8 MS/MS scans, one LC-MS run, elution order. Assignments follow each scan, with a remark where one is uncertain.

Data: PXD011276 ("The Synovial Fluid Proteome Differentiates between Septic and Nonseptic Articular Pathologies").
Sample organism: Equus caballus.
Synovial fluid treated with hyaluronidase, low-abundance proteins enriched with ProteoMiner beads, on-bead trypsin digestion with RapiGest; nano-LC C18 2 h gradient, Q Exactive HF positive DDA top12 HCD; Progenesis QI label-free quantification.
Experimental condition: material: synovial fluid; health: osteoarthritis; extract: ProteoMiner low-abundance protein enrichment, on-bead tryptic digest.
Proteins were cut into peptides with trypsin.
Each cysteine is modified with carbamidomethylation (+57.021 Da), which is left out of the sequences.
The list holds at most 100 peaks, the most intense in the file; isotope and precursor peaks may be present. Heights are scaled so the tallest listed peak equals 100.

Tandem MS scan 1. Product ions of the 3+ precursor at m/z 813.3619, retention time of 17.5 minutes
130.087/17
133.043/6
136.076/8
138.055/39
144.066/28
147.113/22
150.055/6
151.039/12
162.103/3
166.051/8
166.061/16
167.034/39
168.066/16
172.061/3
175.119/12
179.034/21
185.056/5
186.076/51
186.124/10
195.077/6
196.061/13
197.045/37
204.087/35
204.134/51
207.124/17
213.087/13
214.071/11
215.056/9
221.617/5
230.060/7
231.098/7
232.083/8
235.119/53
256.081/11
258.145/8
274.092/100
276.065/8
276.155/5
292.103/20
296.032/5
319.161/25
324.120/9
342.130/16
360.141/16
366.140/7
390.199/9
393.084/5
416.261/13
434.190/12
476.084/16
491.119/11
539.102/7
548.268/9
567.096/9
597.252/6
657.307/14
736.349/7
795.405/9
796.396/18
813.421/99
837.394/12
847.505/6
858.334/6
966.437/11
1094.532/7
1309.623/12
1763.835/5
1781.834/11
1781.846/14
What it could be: {"ETEITNKETSTSANEK with O-linked sugar of composition HexNAc1Hex1NeuAc1 (+656.228 Da); the site is not settled": "90%"}
Fragment ions:
* 130.09 = y1-NH3+
* 138.06 = HexNAc fragment
* 144.07 = HexNAc fragment
* 147.11 = y1+
* 168.07 = HexNAc-2H2O
* 186.08 = HexNAc-H2O
* 204.09 = HexNAc
* 213.09 = b2-H2O+
* 231.10 = b2+
* 258.15 = y2-H2O+
* 274.09 = NeuAc-H2O
* 276.16 = y2+
* 292.10 = NeuAc
* 342.13 = b3-H2O+
* 360.14 = b3+
* 366.14 = HexHexNAc
* 390.20 = y3+
* 548.27 = y5+
* 736.35 = y7+
* 837.39 = y8+
* 966.44 = y9+
* 1094.53 = y10+
* 1309.62 = y12+
* 1781.85 = Y0+

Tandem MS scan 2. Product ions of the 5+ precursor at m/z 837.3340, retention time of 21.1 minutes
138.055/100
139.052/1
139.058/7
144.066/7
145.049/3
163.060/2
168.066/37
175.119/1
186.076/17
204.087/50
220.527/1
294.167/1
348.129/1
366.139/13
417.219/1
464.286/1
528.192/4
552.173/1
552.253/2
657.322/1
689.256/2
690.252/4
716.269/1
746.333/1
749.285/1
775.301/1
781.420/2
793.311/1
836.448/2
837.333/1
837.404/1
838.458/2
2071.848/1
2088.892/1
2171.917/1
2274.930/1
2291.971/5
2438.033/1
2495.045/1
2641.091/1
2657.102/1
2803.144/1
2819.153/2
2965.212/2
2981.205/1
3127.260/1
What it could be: no confident match

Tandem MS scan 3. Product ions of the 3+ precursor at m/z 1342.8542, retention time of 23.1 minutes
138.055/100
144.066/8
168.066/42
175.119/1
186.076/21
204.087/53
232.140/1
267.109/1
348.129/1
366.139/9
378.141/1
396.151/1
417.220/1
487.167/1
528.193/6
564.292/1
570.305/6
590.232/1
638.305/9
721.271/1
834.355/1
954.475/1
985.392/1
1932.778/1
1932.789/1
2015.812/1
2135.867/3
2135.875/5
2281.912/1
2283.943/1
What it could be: not identified

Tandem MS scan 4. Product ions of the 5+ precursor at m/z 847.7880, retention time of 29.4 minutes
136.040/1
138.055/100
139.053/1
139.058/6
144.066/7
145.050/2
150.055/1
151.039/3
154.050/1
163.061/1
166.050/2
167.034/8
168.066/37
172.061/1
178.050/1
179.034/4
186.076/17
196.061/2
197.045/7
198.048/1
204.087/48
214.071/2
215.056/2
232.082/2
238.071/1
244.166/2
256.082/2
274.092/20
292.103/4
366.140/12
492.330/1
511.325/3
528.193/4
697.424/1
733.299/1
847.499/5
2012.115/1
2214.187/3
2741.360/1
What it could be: {"KLHINHNNLTESVGPLPK carrying about 2223 Da of N-glycan of unsettled composition, taking the precursor as the M+1 isotope peak": "90%"}
Fragment ions:
* 138.06 = HexNAc fragment
* 139.06 = HexNAc fragment 13C
* 144.07 = HexNAc fragment
* 168.07 = HexNAc-2H2O
* 186.08 = HexNAc-H2O
* 204.09 = HexNAc
* 244.17 = y2+
* 366.14 = HexHexNAc
* 492.33 = b4+
* 511.33 = y5+
* 528.19 = Hex2HexNAc
* 697.42 = y7+
* 2214.19 = Y1+
* 2741.36 = Y4+

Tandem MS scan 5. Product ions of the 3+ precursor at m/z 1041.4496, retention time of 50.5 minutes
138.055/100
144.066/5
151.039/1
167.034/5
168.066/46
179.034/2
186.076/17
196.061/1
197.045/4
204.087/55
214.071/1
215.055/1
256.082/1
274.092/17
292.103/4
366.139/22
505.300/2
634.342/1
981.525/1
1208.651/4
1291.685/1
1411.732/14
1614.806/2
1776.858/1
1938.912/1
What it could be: {"IN(+1913.68)FSLETSLGK": "90%"}
Fragment ions:
* 138.06 = HexNAc fragment
* 144.07 = HexNAc fragment
* 168.07 = HexNAc-2H2O
* 186.08 = HexNAc-H2O
* 204.09 = HexNAc
* 274.09 = NeuAc-H2O
* 292.10 = NeuAc
* 366.14 = HexHexNAc
* 505.30 = y5+
* 634.34 = y6+
* 981.53 = y9+
* 1208.65 = Y0+
* 1411.73 = Y1+
* 1614.81 = Y2+
* 1776.86 = Y3+
* 1938.91 = Y4+

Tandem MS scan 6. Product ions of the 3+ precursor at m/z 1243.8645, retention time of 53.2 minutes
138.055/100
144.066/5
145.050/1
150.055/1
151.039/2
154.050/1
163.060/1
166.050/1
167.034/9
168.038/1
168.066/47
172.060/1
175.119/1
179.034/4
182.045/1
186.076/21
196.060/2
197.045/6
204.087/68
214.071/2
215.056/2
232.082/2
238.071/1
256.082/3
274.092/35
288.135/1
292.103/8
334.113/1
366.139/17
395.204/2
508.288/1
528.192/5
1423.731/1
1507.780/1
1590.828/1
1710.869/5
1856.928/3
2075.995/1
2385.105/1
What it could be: unidentified

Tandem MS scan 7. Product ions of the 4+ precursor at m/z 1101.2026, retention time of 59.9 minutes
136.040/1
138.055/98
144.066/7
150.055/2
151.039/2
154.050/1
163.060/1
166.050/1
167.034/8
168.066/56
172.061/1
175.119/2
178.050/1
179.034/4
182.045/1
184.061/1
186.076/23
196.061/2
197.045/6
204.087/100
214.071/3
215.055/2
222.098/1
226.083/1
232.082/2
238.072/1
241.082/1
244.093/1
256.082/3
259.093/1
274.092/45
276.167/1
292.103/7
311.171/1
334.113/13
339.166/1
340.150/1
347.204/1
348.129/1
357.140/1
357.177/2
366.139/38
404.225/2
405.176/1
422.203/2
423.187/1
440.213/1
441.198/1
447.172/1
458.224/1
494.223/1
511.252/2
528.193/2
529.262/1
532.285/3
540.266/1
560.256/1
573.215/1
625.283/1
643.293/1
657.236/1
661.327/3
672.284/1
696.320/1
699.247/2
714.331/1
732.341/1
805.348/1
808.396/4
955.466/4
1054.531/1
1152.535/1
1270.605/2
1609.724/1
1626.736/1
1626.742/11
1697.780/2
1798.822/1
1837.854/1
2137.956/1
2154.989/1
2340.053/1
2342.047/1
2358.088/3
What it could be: none found

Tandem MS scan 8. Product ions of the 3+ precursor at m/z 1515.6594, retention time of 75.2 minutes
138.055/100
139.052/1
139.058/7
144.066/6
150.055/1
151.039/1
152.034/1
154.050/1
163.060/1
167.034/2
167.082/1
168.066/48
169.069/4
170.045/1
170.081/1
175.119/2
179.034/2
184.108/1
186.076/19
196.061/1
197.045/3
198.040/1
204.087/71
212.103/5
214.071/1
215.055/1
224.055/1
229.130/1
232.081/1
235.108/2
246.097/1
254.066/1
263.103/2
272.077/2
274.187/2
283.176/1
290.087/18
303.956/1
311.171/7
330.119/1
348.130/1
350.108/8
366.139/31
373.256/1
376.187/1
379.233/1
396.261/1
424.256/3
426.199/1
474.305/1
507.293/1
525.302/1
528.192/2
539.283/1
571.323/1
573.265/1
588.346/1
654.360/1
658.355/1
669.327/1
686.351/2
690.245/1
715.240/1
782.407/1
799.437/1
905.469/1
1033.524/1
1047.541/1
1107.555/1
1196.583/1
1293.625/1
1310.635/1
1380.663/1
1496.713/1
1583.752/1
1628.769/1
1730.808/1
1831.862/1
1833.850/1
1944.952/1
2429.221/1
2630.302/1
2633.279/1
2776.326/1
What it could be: not identified